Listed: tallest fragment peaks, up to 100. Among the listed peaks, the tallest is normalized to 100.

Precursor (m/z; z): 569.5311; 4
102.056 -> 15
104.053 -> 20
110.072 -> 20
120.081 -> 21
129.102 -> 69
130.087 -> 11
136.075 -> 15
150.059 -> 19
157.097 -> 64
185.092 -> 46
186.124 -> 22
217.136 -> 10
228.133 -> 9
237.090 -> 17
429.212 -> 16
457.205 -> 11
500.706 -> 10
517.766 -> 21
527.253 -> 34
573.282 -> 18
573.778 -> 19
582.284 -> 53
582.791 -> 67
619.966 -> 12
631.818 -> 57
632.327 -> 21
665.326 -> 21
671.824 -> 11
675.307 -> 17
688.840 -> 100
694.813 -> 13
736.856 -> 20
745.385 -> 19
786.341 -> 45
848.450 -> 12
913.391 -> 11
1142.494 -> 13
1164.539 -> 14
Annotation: 102.056 -> Imm-E; 120.081 -> Imm-F; 129.102 -> y1-H2O; 130.087 -> y1-NH3; 157.097 -> a2; 185.092 -> b2; 228.133 -> internal LN; 429.212 -> b4; 457.205 -> internal PPFD; 517.766 -> y9 2+; 573.282 -> y10-H2O 2+; 573.778 -> y10-NH3 2+; 582.284 -> y10 2+; 582.791 -> y10 2+ isotope; 631.818 -> y11 2+; 665.326 -> y17 3+; 688.840 -> y12 2+; 745.385 -> y13 2+; 786.341 -> b7; 848.450 -> y7
Proposed peptides:
  SPPFDNQLNVEDADSTKNRK	90%
Modified residues: none
Monoisotopic mass: 2274.0877 Da
Error: +3.4 ppm
Share of listed intensity explained: 70%
Backbone bonds with an ion: 9 of 19
Precursor neutral mass: 2274.095 Da

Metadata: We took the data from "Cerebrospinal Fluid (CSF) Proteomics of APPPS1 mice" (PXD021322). Sample species: Mus musculus. The study explores proteome changes in the cerebrospinal fluid of APPPS1 transgenic mice, a model of β-amyloidosis, across age and disease. The aim is to relate cerebrospinal fluid protein changes to disease-state microglia signatures. Conditions of this sample: material: cerebrospinal fluid; time: adult. The digesting enzyme was trypsin. Recorded with HCD fragmentation (instrument: Q Exactive).